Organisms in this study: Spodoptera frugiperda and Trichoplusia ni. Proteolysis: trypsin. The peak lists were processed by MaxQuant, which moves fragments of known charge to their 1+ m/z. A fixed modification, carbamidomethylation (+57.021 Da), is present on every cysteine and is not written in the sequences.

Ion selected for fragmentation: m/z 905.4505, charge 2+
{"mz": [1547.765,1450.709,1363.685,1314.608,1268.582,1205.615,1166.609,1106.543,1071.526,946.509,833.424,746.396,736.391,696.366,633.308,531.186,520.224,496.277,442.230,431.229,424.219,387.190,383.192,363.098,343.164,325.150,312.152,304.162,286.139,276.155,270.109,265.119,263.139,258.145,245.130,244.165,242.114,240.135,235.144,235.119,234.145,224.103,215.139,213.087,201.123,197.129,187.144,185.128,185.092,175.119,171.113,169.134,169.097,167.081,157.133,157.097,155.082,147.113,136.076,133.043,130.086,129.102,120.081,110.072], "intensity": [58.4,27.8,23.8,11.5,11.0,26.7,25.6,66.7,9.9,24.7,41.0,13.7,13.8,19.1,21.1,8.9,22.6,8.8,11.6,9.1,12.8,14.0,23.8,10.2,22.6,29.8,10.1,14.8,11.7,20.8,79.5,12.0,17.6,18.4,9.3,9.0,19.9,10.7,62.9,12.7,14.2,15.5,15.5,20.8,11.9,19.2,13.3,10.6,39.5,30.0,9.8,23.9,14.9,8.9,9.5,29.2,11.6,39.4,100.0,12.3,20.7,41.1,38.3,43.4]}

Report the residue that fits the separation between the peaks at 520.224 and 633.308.
The two peaks differ by 113.084; this matches leucine or isoleucine (L/I), residue mass 113.084.

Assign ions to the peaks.
| m/z | ion |
|---|---|
| 136.08 | immonium Y |
| 1106.54 | y9 |
| 235.14 | a2 |
| 1547.77 | y14 |
| 129.10 | y1-H2O |
| 833.42 | y7 |
| 185.09 | internal-PS |
| 147.11 | y1 |
| 157.10 | internal-PS-CO |
| 1450.71 | y13 |
| 1205.62 | y10 |
| 946.51 | y8 |
| 1363.69 | y12 |
| 520.22 | y4 |
| 343.16 | internal-PSGT |
| 633.31 | y5 |
| 276.16 | y2 |
| 130.09 | y1-NH3 |
| 242.11 | internal-PSG |
| 258.15 | y2-H2O |
| 263.14 | b2 |
| 224.10 | internal-PSG-H2O |
| 387.19 | y3-H2O |
| 746.40 | y6 |
| 133.04 | immonium C(cam) |
| 201.12 | internal-TV |
| 442.23 | internal-PSGTV |
| 245.13 | b2-H2O |
| 167.08 | internal-PS-H2O |

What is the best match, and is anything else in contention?
VYPSGTVCLSLLDEEK 0.99

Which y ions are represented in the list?
y1, y2, y4, y5, y6, y7, y8, y9, y10, y12, y13 and y14.

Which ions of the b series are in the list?
b2.

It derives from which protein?
SFRICE_003562 (LOC118268950, A0A2H1VQQ8, Spodoptera frugiperda), residues 86 to 101.